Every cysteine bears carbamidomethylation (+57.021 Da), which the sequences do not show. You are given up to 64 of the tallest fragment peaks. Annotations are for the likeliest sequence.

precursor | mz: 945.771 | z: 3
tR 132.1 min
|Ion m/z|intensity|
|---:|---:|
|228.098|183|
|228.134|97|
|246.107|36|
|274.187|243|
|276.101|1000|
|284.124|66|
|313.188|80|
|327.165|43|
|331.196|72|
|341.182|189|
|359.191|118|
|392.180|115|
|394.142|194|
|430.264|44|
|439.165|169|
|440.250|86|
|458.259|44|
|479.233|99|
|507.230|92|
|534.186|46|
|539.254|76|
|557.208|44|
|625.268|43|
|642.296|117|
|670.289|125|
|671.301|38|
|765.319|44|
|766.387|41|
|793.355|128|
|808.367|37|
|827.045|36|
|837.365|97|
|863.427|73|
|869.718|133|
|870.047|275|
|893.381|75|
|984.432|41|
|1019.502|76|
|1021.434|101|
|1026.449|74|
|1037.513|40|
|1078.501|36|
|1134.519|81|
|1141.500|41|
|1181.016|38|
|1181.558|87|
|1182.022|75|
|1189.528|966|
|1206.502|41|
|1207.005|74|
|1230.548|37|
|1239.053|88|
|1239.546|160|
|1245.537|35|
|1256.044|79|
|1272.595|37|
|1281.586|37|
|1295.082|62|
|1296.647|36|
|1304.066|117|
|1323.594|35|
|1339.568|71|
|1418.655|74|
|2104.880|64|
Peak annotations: 228.098 -> b(3)-H2O; 246.107 -> b(3); 274.187 -> y(2); 284.124 -> internal PGE; 331.196 -> a(4); 341.182 -> b(4)-H2O; 359.191 -> b(4); 430.264 -> a(5); 440.250 -> b(5)-H2O; 458.259 -> b(5); 765.319 -> y(6); 893.381 -> y(7); 1021.434 -> y(8); 1134.519 -> y(9); 1181.016 -> y(20)-NH3 2+; 1189.528 -> y(20) 2+; 1230.548 -> y(21)-NH3 2+; 1239.053 -> y(21) 2+; 1239.546 -> y(21) 2+ isotope; 1281.586 -> y(10); 1418.655 -> y(11)
Peptide call: GSTIVPGEQGAEYQHFIQQCTDDVR - 0.90
Molecular formula: C120H183N35O43S; Calculated monoisotopic mass: 2834.2930 Da; Share of listed intensity explained: 39%; Cleavages seen: 10 of 24; Protein: Coactosin-like protein (COTL1, Q14019); Location: 33-57; Order taken from the database: G1-T3, P6-Q14, C20-D23, V24-R25

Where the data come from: This one is from Homo sapiens. The sample: material: peripheral blood mononuclear cell nuclear extract; treatment: none (nuclear proteome); extract: nuclear extract, FASP digest; method: label-free, SAX fractionation; fraction: SAX pH 3. The fragmentation method was HCD.